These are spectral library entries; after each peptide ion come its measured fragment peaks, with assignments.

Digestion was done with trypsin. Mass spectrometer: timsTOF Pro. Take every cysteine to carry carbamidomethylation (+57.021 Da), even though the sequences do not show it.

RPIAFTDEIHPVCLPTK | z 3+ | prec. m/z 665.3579
-----
    345.211  9.85 "y3"
    357.158  7.01 "int(PVC)"
    438.281  2.33 "b4"
    458.296  2.46 "y4"
    470.241  6.16 "int(PVCL)"
    585.350  4.01 "b5"
    618.328  5.46 "y5"
    686.398  2.58 "b6"
    717.393  5.88 "y6"
    801.423  22.95 "b7"
    814.447  66.60 "y7"
    902.471  7.14 "a8"
    912.451  3.72 "b8-H2O"
    930.466  45.53 "b8"
    933.497  3.37 "y8-H2O"
    951.505  15.89 "y8"
    1015.555  14.88 "a9"
    1043.550  33.96 "b9"
    1152.614  7.06 "a10"
    1162.592  2.33 "b10-H2O"
    1180.610  32.42 "b10"
    1193.630  2.20 "y10"
    1277.663  4.81 "b11"
    1348.734  5.57 "a12"
    1376.730  12.51 "b12"
    1445.751  10.89
    1508.765  9.61 "a13"
    1518.734  2.88
    1536.760  24.22 "b13"
    1558.830  6.43
    1621.851  5.47 "a14"
    1649.844  15.58 "b14"
    1829.937  3.05 "b16-H2O"
    1847.945  3.25 "b16"
    1865.961  2.64
    1915.988  2.83
    1934.999  3.72
    1976.034  9.32
    1994.049  100.00 "precursor"
    1994.139  2.92
-----
Probability correct: 99%